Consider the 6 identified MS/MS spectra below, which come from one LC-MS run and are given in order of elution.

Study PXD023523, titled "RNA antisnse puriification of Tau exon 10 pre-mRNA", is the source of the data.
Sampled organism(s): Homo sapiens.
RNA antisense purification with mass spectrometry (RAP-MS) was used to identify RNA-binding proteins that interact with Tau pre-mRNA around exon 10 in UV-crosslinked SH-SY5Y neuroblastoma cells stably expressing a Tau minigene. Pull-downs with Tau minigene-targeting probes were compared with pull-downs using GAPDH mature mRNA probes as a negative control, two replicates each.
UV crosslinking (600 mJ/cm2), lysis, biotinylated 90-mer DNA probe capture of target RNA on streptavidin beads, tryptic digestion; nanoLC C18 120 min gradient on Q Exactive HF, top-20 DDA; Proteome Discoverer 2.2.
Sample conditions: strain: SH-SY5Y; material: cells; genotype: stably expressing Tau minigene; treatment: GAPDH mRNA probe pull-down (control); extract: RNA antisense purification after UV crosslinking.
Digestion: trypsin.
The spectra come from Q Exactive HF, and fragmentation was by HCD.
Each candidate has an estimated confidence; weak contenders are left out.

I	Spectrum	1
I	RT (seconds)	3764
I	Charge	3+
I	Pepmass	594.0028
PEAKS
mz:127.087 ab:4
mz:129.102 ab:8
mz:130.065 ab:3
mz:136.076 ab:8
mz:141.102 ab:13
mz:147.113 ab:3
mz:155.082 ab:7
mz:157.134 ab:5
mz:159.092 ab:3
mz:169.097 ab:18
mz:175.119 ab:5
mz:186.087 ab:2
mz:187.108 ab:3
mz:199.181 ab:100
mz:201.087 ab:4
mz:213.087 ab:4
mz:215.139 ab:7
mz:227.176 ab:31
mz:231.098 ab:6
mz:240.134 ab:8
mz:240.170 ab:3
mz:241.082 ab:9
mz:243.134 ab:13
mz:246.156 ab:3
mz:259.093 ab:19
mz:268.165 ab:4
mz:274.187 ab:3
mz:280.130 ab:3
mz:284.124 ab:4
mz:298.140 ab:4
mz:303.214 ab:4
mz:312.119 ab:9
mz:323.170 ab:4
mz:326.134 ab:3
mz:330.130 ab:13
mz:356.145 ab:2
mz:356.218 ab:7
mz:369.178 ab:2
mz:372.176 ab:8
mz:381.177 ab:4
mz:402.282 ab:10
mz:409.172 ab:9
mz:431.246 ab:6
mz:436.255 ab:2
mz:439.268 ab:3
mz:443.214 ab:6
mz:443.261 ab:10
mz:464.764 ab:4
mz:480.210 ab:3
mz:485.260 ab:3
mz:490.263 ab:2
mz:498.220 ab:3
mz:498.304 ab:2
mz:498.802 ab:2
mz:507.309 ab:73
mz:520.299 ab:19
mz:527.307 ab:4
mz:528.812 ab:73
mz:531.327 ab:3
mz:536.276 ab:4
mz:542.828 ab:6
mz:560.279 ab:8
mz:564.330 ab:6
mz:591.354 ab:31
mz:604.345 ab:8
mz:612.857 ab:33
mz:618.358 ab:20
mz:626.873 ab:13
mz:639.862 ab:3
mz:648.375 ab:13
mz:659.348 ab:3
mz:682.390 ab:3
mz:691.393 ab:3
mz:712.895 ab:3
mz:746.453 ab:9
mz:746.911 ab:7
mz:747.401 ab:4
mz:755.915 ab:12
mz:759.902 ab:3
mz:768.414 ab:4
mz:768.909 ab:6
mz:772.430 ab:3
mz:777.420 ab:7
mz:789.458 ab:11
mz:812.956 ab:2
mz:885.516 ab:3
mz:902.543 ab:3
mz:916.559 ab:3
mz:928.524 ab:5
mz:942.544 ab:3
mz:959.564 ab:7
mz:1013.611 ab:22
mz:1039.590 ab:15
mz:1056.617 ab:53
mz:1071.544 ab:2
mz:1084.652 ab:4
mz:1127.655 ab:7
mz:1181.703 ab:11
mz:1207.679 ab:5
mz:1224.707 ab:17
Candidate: IIEEAPAPGIK[+43.0058]SEVRK 0.90
Explained peaks:
147.113,y1 +K
303.214,y2 +R
402.282,y3 +V
531.327,y4 +E
618.358,y5 +S
789.458,y6 +K[+43.0058]
902.543,y7 +I
959.564,y8 +G
1056.617,y9 +P
528.812,y9++
1127.655,y10 +A
564.330,y10++
1224.707,y11 +P
612.857,y11++
648.375,y12++ +A
712.895,y13++ +E
777.420,y14++ +E
227.176,b2 +II
356.218,b3 +E
485.260,b4 +E
129.102,y1-H2O
772.430,y6-NH3
885.516,y7-NH3
443.261,y7-NH3++
942.544,y8-NH3
1039.590,y9-NH3
520.299,y9-NH3++
1207.679,y11-NH3
604.345,y11-NH3++
639.862,y12-NH3++
768.414,y14-H2O++
768.909,y14-NH3++
199.181,a2
127.087,internal PG-CO
141.102,internal AP-CO
155.082,internal PG
169.097,internal AP
201.087,internal EA
215.139,internal IE-CO
231.098,internal EE-CO
240.134,internal APA
241.082,internal EE-H2O
243.134,internal IE
259.093,internal EE
268.165,internal PGI
280.130,internal EAP-H2O
298.140,internal EAP
312.119,internal EEA-H2O
323.170,internal PAPG
330.130,internal EEA
369.178,internal EAPA
372.176,internal IEE
436.255,internal PAPGI
439.268,internal PGIK[+43.0058]
443.214,internal IEEA

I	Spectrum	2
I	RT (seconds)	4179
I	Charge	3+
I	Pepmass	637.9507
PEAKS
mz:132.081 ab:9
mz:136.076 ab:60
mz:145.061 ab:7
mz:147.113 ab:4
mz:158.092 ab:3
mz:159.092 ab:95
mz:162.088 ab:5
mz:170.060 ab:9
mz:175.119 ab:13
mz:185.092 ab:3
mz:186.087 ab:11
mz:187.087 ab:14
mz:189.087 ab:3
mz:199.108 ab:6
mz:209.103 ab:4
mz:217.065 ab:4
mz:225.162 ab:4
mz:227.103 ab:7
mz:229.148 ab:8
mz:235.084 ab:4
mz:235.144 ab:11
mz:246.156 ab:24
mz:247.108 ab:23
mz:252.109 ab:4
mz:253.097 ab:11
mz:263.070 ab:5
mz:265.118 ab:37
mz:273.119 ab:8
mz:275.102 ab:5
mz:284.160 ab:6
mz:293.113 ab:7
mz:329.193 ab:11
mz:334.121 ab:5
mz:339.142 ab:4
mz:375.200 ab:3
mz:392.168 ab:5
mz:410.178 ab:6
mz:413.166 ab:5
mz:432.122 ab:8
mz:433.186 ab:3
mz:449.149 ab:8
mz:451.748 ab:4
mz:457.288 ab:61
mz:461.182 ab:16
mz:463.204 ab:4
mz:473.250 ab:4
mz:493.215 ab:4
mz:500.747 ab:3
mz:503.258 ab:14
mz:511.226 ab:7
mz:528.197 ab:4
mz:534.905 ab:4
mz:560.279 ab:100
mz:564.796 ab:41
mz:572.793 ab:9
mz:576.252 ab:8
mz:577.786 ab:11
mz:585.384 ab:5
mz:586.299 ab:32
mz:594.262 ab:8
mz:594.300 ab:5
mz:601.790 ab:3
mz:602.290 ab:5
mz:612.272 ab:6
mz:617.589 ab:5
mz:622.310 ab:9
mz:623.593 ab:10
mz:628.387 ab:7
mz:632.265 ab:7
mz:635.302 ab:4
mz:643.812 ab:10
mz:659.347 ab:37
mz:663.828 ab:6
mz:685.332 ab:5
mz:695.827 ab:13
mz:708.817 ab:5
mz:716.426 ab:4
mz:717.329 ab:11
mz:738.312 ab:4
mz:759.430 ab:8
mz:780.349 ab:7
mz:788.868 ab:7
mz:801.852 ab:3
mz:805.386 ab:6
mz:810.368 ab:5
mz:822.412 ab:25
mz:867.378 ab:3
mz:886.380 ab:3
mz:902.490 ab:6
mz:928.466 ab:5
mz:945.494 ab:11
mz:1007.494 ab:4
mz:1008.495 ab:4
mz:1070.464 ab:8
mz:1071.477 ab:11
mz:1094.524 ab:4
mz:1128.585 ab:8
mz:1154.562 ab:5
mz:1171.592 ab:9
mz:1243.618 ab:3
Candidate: EYWM[+15.9949]DPEGEMK[+43.0058]PGRK 0.85 / other 0.15
Explained peaks:
147.113,y1 +K
457.288,y4 +PGR
229.148,y4++
628.387,y5 +K[+43.0058]
759.430,y6 +M
945.494,y8 +GE
473.250,y8++
1171.592,y10 +PE
586.299,y10++
643.812,y11++ +D
717.329,y12++ +M[+15.9949]
810.368,y13++ +W
293.113,b2 +EY
928.466,y8-NH3
1154.562,y10-NH3
577.786,y10-NH3++
635.302,y11-NH3++
685.332,y12-CH4SO++
708.817,y12-NH3++
801.852,y13-NH3++
275.102,b2-H2O
461.182,b3-H2O
265.118,a2
413.166,internal PEGE
449.149,internal WM[+15.9949]D
136.076,immonium Y
159.092,immonium W

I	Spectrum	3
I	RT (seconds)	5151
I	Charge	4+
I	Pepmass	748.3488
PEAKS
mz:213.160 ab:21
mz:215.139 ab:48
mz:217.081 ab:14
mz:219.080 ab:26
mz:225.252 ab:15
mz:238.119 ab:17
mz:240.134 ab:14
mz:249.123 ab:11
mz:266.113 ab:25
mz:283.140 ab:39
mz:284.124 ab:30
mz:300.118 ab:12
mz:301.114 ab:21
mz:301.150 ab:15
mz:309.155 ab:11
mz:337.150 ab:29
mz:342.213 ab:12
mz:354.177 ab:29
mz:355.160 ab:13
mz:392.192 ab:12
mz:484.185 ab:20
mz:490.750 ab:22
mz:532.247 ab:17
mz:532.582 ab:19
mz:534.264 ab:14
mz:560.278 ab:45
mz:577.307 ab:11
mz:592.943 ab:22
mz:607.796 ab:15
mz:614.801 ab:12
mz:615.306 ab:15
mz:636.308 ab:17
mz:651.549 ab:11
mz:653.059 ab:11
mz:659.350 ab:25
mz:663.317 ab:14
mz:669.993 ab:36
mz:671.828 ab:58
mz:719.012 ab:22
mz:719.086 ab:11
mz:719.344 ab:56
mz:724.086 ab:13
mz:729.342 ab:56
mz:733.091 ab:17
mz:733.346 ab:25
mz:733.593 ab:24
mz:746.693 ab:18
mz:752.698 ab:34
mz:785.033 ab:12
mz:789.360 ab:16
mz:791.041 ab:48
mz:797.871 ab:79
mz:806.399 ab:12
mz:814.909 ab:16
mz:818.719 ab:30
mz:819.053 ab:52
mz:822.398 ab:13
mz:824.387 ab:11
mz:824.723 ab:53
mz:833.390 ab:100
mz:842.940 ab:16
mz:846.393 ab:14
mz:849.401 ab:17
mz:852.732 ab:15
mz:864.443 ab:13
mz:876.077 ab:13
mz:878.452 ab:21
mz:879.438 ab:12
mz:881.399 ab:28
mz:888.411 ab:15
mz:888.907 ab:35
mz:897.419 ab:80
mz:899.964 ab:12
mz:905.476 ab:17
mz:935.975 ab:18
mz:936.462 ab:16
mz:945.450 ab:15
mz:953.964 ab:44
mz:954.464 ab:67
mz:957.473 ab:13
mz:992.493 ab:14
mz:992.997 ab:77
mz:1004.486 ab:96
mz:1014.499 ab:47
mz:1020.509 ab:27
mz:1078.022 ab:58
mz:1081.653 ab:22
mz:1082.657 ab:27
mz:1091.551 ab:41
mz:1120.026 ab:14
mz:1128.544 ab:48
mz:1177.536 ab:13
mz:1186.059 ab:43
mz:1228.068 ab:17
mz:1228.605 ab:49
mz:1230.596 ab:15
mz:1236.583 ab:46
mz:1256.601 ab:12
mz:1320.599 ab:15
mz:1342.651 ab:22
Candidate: EK[+43.0058]AM[+15.9949]TDTFTLQAHDQFSPFSSSSGRR 0.85 / other 0.15
Explained peaks:
490.750,y9++
534.264,y10++ +S
607.796,y11++ +F
1342.651,y12 +Q
671.828,y12++
729.342,y13++ +D
797.871,y14++ +H
532.247,y14+++
833.390,y15++ +A
897.419,y16++ +Q
953.964,y17++ +L
636.308,y17+++
1004.486,y18++ +T
669.993,y18+++
1078.022,y19++ +F
719.012,y19+++
1128.544,y20++ +T
752.698,y20+++
1186.059,y21++ +D
791.041,y21+++
1236.583,y22++ +T
824.723,y22+++
301.150,b2 +EK[+43.0058]
888.907,b15++
719.344,y7-NH3
789.360,y14-NH3++
824.387,y15-H2O++
888.411,y16-H2O++
945.450,y17-NH3++
1120.026,y20-NH3++
1177.536,y21-NH3++
1228.068,y22-NH3++
283.140,b2-H2O
284.124,b2-NH3
354.177,b3-H2O
355.160,b3-NH3
215.139,internal TL
217.081,internal TD
219.080,internal AM[+15.9949]
249.123,internal TF
532.582,y14+++ isotope
954.464,y17++ isotope

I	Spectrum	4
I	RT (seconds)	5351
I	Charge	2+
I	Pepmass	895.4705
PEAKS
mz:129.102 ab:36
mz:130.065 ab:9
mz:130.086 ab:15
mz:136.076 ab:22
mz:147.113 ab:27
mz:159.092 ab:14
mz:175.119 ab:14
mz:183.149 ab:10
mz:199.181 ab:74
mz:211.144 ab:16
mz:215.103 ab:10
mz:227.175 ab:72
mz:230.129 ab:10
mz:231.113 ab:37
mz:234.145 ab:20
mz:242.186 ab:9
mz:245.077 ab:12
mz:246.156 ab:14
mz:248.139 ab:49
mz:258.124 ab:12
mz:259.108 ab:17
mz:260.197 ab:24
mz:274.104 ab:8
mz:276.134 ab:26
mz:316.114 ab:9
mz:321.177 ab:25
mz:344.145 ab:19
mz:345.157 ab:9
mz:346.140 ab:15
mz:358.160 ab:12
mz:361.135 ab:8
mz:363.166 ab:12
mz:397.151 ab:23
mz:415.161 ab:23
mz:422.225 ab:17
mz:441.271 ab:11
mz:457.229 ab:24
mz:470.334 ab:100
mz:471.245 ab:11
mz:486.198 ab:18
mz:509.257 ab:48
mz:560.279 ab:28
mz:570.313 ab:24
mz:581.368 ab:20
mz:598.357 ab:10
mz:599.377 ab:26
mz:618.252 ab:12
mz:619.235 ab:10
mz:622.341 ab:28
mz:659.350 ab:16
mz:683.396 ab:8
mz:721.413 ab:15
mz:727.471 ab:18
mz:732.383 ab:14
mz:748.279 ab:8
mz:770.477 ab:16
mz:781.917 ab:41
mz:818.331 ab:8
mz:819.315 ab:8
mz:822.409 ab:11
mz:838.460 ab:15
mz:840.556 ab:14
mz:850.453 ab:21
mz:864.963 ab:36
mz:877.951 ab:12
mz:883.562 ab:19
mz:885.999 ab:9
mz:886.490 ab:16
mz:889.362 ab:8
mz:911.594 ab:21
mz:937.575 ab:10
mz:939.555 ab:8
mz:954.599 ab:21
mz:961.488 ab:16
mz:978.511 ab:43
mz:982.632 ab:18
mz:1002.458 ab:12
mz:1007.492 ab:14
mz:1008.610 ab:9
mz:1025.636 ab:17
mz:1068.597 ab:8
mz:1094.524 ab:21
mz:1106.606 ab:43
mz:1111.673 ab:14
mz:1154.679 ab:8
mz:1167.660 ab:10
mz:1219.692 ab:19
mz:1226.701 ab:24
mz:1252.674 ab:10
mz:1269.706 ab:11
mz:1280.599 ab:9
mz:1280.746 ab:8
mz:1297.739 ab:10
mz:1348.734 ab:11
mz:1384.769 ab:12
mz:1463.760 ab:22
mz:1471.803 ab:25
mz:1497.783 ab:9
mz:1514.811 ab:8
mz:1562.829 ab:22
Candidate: QFSSADEAALK[+43.0058]EPIIK 0.90
Explained peaks:
147.113,y1 +K
260.197,y2 +I
470.334,y4 +PI
599.377,y5 +E
770.477,y6 +K[+43.0058]
883.562,y7 +L
954.599,y8 +A
1025.636,y9 +A
1154.679,y10 +E
1269.706,y11 +D
1514.811,y14 +SSA
276.134,b2 +QF
363.166,b3 +S
129.102,y1-H2O
130.086,y1-NH3
242.186,y2-H2O
581.368,y5-H2O
937.575,y8-NH3
1008.610,y9-NH3
1252.674,y11-NH3
1497.783,y14-NH3
258.124,b2-H2O
259.108,b2-NH3
345.157,b3-H2O
346.140,b3-NH3
618.252,b6-H2O
619.235,b6-NH3
748.279,b7-NH3
818.331,b8-H2O
819.315,b8-NH3
889.362,b9-H2O
1002.458,b10-H2O
248.139,a2
274.104,internal SAD
316.114,internal ADE
361.135,internal SSAD

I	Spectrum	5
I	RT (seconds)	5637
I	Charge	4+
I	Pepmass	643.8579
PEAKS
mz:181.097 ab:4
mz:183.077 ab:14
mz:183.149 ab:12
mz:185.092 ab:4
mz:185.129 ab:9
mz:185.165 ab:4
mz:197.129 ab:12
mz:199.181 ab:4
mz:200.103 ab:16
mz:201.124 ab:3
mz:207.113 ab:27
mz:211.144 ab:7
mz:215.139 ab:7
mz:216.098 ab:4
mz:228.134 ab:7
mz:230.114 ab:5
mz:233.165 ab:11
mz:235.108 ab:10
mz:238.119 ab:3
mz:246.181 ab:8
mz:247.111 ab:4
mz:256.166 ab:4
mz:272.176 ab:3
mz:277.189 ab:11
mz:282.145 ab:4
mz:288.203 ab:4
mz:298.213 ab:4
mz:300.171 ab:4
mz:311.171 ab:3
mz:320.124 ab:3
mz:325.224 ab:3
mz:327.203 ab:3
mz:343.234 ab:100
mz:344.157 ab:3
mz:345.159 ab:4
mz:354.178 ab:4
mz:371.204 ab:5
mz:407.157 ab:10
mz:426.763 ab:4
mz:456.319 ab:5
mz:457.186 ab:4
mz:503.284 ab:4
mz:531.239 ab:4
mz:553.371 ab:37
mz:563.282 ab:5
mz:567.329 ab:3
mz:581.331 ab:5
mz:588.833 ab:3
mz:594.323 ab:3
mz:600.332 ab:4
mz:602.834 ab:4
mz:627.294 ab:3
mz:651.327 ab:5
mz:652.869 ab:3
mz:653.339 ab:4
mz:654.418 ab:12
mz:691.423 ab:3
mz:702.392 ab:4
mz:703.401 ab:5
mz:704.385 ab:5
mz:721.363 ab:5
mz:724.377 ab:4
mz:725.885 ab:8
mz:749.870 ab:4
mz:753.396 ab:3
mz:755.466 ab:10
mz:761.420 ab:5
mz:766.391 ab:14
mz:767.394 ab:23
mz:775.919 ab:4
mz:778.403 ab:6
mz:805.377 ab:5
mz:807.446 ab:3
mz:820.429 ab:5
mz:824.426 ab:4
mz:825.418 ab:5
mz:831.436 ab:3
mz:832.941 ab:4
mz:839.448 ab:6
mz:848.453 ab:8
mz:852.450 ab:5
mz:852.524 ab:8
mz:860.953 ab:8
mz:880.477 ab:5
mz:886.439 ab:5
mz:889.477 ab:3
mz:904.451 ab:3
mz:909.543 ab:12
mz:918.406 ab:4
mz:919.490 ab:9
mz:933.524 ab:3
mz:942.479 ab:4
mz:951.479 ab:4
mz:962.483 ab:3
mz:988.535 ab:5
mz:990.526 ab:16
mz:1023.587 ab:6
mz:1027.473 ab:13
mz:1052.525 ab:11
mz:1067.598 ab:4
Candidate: AQK[+43.0058]LLHYLGHVM[+15.9949]VNGPTTPIPVK 0.90
Explained peaks:
246.181,y2 +VK
343.234,y3 +P
456.319,y4 +I
553.371,y5 +P
277.189,y5++
654.418,y6 +T
755.466,y7 +T
852.524,y8 +P
426.763,y8++
909.543,y9 +G
1023.587,y10 +N
988.535,y18++
200.103,b2 +AQ
371.204,b3 +K[+43.0058]
1067.598,b9
602.834,b10++ +H
725.885,b12++ +VM[+15.9949]
860.953,b15++ +VNG
325.224,y3-H2O
183.077,b2-NH3
354.178,b3-NH3
594.323,b10-NH3++
183.149,internal PI-CO
197.129,internal PV
211.144,internal PI
247.111,internal VM[+15.9949]

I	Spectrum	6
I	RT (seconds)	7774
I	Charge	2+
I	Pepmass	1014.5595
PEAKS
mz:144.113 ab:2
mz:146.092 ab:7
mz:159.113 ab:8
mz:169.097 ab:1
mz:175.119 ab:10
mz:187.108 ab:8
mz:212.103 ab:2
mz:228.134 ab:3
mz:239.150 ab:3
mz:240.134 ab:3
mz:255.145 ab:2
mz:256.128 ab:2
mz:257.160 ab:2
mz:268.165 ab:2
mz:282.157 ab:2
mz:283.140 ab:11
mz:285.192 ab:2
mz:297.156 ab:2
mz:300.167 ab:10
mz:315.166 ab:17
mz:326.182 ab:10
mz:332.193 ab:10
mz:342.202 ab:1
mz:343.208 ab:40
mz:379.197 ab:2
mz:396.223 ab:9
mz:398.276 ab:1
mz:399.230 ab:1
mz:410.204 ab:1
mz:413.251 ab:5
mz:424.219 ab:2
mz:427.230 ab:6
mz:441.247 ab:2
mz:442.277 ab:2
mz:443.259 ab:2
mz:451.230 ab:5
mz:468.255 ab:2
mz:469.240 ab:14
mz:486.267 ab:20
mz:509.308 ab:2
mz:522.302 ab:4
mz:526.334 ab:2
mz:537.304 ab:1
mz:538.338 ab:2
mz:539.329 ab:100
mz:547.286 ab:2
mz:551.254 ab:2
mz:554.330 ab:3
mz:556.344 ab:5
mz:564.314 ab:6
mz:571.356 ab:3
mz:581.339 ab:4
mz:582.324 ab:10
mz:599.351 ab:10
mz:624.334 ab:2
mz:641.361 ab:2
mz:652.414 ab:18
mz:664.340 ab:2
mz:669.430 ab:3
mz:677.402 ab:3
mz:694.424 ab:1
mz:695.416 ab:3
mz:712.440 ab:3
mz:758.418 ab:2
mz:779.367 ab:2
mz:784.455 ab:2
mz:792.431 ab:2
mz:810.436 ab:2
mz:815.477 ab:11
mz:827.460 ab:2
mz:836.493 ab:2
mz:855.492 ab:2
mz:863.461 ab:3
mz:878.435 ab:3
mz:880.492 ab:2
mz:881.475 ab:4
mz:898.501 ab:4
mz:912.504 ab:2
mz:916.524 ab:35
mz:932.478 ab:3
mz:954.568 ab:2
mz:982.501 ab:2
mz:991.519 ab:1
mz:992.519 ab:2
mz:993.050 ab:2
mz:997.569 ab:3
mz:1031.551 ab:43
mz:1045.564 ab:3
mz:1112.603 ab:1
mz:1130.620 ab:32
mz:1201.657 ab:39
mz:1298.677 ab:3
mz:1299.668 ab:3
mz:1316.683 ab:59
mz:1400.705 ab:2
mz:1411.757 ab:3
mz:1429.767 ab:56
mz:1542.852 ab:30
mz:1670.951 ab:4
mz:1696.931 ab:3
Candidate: SVQK[+43.0058]LLDAVDTYIPVPAR 0.90
Explained peaks:
175.119,y1 +R
343.208,y3 +PA
442.277,y4 +V
539.329,y5 +P
652.414,y6 +I
815.477,y7 +Y
916.524,y8 +T
1031.551,y9 +D
1130.620,y10 +V
1201.657,y11 +A
1316.683,y12 +D
1429.767,y13 +L
1542.852,y14 +L
187.108,b2 +SV
315.166,b3 +Q
486.267,b4 +K[+43.0058]
599.351,b5 +L
712.440,b6 +L
827.460,b7 +D
898.501,b8 +A
997.569,b9 +V
1112.603,b10 +D
326.182,y3-NH3
522.302,y5-NH3
1298.677,y12-H2O
1299.668,y12-NH3
1411.757,y13-H2O
1696.931,y15-NH3
912.504,y16-H2O++
169.097,b2-H2O
297.156,b3-H2O
468.255,b4-H2O
469.240,b4-NH3
581.339,b5-H2O
582.324,b5-NH3
694.424,b6-H2O
810.436,b7-NH3
880.492,b8-H2O
881.475,b8-NH3
159.113,a2
571.356,a5
228.134,internal VQ
268.165,internal VPA
285.192,internal K[+43.0058]L
300.167,internal QK[+43.0058]
342.202,internal LLD
398.276,internal K[+43.0058]LL
413.251,internal QK[+43.0058]L
526.334,internal QK[+43.0058]LL